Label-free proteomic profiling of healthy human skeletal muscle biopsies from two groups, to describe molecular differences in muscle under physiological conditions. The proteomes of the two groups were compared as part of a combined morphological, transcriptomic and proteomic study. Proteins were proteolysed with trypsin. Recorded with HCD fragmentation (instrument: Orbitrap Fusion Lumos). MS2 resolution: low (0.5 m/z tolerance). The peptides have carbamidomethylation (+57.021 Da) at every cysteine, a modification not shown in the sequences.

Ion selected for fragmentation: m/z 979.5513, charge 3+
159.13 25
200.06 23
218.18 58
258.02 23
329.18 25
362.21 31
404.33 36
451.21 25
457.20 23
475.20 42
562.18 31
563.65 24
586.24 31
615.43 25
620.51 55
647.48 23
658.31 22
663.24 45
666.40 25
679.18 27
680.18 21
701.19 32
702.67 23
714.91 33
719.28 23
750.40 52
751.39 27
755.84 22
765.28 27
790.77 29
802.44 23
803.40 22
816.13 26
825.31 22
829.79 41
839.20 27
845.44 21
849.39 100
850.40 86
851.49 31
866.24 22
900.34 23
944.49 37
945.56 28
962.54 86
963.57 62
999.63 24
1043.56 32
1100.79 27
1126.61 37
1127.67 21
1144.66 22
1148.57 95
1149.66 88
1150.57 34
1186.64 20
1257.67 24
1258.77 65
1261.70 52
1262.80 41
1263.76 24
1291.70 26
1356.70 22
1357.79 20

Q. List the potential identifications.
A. KLPMIDFVVTLVATFLWLVSTSAWAK
Conf.: 99%

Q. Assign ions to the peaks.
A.
159.13 → Imm-W
200.06 → y2-H2O
218.18 → y2
404.33 → y3
457.20 → y4-H2O
475.20 → y4
562.18 → y5
663.24 → y6
679.18 → b12^2
714.91 → b13^2
750.40 → y7
751.39 → y7 iso1
755.84 → y13^2 or b14-H2O^2
765.28 → b14^2
790.77 → y14^2
845.44 → b7
849.39 → y8
944.49 → b8
945.56 → b8 iso1
962.54 → y9
963.57 → y9 iso1
1043.56 → b9
1126.61 → b10-H2O
1127.67 → b10-H2O iso1
1144.66 → b10
1148.57 → y10
1257.67 → b11
1261.70 → y11
1262.80 → y11 iso1
1356.70 → b12
1357.79 → b12 iso1

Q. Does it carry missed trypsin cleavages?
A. 1 skipped, after K1.

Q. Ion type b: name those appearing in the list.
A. b7, b8, b9, b10, b11, b12, b13 and b14.